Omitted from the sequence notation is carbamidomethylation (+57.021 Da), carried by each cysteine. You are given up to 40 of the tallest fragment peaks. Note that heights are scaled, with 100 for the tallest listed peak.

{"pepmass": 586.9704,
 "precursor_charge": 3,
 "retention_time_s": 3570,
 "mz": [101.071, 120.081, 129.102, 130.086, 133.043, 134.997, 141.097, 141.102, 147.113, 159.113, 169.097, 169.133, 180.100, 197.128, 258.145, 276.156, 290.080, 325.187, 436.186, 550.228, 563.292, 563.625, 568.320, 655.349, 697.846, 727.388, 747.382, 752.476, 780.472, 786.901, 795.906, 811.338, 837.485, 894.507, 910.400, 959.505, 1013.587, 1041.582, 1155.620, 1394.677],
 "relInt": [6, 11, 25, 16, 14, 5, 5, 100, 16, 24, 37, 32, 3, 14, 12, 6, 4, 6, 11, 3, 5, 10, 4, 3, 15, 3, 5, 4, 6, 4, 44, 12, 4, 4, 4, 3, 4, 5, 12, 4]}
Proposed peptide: APPVQSRIVGGFNCEK (prob. 99%)
Modified residues: only the fixed ones; Elemental formula: C76H123N23O23S; Precursor mass error: +0.6 ppm; Explained intensity: 83%; Backbone bonds with an ion: 10 of 15; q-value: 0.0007; Stretches of unproven order: Q5-I8, G10-F12
Peaks accounted for:
- 101.071: imm Q
- 120.081: imm F
- 129.102: y1-18
- 130.086: y1-17
- 133.043: imm C(cam)
- 141.102: a2
- 147.113: y1
- 169.097: b2
- 169.133: internal-PV-28
- 197.128: internal-PV
- 258.145: y2-18
- 276.156: y2
- 290.080: internal-CE
- 325.187: internal-PVQ
- 436.186: y3
- 550.228: y4
- 563.292: y15^3
- 563.625: y15^3 M+1
- 568.320: internal-PVQSR
- 697.846: y12^2
- 747.382: y13^2
- 786.901: y14-18^2
- 795.906: y14^2
- 811.338: y7
- 910.400: y8
- 1394.677: y12

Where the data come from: Source species: Mus musculus. Recorded for this sample: fraction: SAX fraction pH 11. Proteolytic enzyme: trypsin. The technique used to fragment the peptides was HCD.